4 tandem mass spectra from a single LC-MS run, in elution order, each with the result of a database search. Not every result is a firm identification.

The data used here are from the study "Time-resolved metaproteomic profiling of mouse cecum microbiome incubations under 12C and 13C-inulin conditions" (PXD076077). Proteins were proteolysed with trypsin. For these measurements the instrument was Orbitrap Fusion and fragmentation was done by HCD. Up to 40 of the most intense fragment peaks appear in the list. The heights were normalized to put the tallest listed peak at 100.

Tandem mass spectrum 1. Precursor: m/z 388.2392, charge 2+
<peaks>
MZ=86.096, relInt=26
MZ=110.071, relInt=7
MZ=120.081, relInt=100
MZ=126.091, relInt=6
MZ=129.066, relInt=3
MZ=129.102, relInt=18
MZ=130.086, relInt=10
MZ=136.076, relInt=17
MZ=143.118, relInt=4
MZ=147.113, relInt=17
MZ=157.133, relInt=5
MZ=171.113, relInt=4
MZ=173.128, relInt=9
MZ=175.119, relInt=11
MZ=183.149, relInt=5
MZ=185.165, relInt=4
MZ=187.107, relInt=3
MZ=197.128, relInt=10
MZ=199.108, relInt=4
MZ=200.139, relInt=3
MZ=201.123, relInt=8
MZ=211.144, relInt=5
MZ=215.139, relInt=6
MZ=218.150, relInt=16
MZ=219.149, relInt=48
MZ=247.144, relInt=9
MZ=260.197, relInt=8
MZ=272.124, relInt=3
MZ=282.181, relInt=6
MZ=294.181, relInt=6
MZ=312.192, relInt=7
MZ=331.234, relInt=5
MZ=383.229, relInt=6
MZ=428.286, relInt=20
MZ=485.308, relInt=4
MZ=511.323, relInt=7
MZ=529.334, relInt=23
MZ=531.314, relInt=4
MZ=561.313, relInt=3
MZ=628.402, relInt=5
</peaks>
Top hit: FVTPALK (prob. 0.95)
Share of listed intensity explained: 72%
Fragment annotation: imm(L/I) 86.096, imm(F) 120.081, y1-H2O+ 129.102, y1-NH3+ 130.086, y1+ 147.113, internal TP-CO 171.113, internal VT-CO 173.128, internal TP 199.108, internal VT 201.123, a2+ 219.149, b2+ 247.144, y2+ 260.197, internal PAL 282.181, y3+ 331.234, internal TPAL 383.229, y4+ 428.286, y5-H2O+ 511.323, y5+ 529.334, y6+ 628.402

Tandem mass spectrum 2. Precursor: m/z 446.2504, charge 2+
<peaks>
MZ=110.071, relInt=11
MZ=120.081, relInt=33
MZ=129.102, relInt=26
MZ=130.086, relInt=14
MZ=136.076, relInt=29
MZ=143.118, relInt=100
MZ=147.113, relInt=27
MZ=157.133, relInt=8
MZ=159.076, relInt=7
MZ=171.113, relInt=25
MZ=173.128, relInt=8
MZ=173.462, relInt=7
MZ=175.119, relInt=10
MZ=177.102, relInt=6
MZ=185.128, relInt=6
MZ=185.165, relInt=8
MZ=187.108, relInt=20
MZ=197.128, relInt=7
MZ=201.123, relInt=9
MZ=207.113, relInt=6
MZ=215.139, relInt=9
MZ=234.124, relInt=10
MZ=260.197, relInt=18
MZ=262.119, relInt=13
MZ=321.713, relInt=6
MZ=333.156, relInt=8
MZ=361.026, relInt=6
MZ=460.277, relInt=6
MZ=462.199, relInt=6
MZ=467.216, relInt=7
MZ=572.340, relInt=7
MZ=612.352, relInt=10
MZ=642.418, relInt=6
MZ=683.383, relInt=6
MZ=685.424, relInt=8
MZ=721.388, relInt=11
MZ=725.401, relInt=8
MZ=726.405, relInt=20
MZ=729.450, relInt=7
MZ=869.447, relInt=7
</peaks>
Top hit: AVNFAEIK (prob. 0.65); else none of these (prob. 0.35)
Fragment annotation: imm(F) 120.081, y1-H2O+ 129.102, y1-NH3+ 130.086, a2+ 143.118, y1+ 147.113, b2+ 171.113, internal NF-CO 234.124, y2+ 260.197, internal NF 262.119, internal NFA 333.156, y4+ 460.277, internal NFAE 462.199, y6+ 721.388

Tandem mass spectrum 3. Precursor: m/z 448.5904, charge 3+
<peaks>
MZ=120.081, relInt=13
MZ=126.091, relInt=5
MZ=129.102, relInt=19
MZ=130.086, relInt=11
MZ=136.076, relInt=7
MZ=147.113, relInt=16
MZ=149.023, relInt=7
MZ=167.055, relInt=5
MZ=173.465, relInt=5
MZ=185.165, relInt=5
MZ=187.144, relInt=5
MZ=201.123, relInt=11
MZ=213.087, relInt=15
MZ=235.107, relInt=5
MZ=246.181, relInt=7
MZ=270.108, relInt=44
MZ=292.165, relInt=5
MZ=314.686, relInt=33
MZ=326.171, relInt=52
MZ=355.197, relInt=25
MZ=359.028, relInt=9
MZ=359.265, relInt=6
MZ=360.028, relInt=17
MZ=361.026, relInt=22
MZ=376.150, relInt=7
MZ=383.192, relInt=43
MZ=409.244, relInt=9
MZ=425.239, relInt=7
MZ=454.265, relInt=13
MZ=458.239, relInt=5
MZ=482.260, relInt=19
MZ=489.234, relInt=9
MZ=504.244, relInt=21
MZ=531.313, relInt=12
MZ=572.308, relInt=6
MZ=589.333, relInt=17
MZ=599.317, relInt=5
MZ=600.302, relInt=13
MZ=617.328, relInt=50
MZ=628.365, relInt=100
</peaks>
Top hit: unknown

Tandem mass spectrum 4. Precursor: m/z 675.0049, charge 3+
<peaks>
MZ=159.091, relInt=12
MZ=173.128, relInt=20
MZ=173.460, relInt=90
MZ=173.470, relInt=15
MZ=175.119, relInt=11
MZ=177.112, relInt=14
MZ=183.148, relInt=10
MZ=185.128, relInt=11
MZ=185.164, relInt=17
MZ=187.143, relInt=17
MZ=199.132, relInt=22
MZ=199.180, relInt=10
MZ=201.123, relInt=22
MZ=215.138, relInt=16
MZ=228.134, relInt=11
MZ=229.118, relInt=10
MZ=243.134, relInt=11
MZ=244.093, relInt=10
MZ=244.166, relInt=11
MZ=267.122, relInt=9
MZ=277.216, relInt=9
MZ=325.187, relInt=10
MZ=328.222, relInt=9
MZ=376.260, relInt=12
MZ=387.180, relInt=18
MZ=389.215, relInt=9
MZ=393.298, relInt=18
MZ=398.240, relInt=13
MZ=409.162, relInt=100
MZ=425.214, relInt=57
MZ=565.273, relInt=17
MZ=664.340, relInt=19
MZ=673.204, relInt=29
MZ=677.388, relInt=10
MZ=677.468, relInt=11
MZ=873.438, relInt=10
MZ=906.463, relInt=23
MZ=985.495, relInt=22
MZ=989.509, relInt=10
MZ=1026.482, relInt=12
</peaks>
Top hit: no confident match